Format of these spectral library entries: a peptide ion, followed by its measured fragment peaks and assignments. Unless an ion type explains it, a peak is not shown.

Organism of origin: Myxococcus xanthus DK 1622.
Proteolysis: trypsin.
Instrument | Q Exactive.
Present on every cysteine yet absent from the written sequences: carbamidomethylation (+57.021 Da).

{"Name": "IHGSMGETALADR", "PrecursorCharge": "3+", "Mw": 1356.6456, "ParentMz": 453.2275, "peaks": [[102.055, 23.3, "imm E"], [104.053, 16.0, "imm M"], [110.072, 68.2, "imm H"], [112.087, 11.6, "imm R-NH3"], [158.092, 11.6, "y1-NH3"], [175.119, 100.0, "y1"], [251.151, 15.6, "b2"], [273.119, 8.3, "y2-NH3"], [361.183, 50.4, "y3"], [474.268, 46.6, "y4"], [545.306, 23.8, "y5"], [583.262, 7.4, "b6"], [646.349, 11.5, "y6"], [712.303, 12.5, "b7"], [795.341, 9.7, "b8-H2O"]]}
How sure: strong

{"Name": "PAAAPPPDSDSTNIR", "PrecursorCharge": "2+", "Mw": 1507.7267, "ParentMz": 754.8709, "peaks": [[141.102, 20.4, "a2"], [169.097, 38.1, "b2"], [175.119, 17.5, "y1"], [195.113, 6.3, "int. PP"], [240.134, 95.5, "b3"], [283.177, 30.3, "a4"], [311.172, 49.5, "b4"], [337.187, 5.7, "int. AAPP"], [380.230, 6.4, "a5"], [407.189, 4.0, "int. PPPD"], [408.222, 20.8, "b5"], [502.736, 6.8, "y9²⁺"], [551.262, 57.6, "y10²⁺"], [590.324, 13.9, "y5"], [599.789, 79.4, "y11²⁺"], [792.383, 16.7, "y7"], [1004.459, 21.9, "y9"], [1101.513, 48.3, "y10"], [1180.549, 5.3, "y11-H2O"], [1198.568, 100.0, "y11"]]}
How sure: very strong

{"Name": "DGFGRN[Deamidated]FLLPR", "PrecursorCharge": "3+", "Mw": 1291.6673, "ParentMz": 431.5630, "peaks": [[112.088, 5.2, "imm R-NH3"], [120.081, 100.0, "imm F"], [145.061, 22.9, "a2"], [158.092, 10.2, "y1-NH3"], [173.056, 14.5, "b2"], [175.119, 51.8, "y1"], [255.145, 23.8, "y2-NH3"], [261.160, 4.1, "int. FL"], [272.171, 49.5, "y2"], [329.156, 17.6, "int. GRN[Deamidated]"], [385.256, 23.5, "y3"], [476.228, 13.0, "int. FGRN[Deamidated]"], [487.283, 22.3, "y8²⁺"], [498.338, 21.6, "y4"], [533.248, 11.5, "b5"], [560.819, 20.5, "y9²⁺"], [589.327, 21.2, "y10²⁺"], [645.409, 22.6, "y5"], [760.438, 3.2, "y6"], [777.325, 3.2, "b7-H2O"]]}
How sure: very strong